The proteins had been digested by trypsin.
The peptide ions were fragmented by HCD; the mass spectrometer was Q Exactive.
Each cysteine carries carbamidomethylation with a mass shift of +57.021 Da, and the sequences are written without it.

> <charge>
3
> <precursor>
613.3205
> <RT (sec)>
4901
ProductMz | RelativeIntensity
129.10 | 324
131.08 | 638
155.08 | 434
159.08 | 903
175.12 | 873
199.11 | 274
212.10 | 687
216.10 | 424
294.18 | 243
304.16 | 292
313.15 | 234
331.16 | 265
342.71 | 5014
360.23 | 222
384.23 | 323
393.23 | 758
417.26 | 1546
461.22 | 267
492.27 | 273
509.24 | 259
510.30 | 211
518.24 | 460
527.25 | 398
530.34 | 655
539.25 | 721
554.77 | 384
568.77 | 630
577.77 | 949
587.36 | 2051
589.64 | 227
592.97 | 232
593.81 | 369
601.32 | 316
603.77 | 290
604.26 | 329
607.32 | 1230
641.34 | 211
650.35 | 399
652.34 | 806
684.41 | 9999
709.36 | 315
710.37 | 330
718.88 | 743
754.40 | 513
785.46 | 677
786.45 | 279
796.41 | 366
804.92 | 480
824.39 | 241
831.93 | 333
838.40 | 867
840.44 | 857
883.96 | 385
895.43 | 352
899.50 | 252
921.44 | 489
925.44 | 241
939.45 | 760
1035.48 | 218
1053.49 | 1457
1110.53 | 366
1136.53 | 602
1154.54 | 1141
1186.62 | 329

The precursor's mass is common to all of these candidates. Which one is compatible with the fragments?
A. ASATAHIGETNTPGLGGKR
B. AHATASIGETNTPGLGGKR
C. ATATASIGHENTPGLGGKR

A - ASATAHIGETNTPGLGGKR. Matches (b and y ions) = 30 for A, 24 for B and 17 for C.

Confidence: 99%
Interpreted peaks:
175.12	y1+ +R
360.23	y3+ +GK
417.26	y4+ +G
530.34	y5+ +L
587.36	y6+ +G
294.18	y6++
684.41	y7+ +P
342.71	y7++
785.46	y8+ +T
393.23	y8++
899.50	y9+ +N
1186.62	y12+ +GET
593.81	y12++
650.35	y13++ +I
718.88	y14++ +H
754.40	y15++ +A
804.92	y16++ +T
840.44	y17++ +A
883.96	y18++ +S
589.64	y18+++
159.08	b2+ +AS
331.16	b4+ +AT
539.25	b6+ +AH
652.34	b7+ +I
709.36	b8+ +G
838.40	b9+ +E
939.45	b10+ +T
1053.49	b11+ +N
527.25	b11++
1154.54	b12+ +T
577.77	b12++
384.23	y8-H2O++
641.34	y13-H2O++
710.37	y14-NH3++
796.41	y16-NH3++
831.93	y17-NH3++
212.10	b3-H2O+
313.15	b4-H2O+
921.44	b10-H2O+
461.22	b10-H2O++
1035.48	b11-H2O+
518.24	b11-H2O++
1136.53	b12-H2O+
568.77	b12-H2O++
131.08	a2+
607.32	precursor-H2O+++
155.08	int(PG)
199.11	int(TP)
216.10	int(TN)
510.30	int(PGLGGK)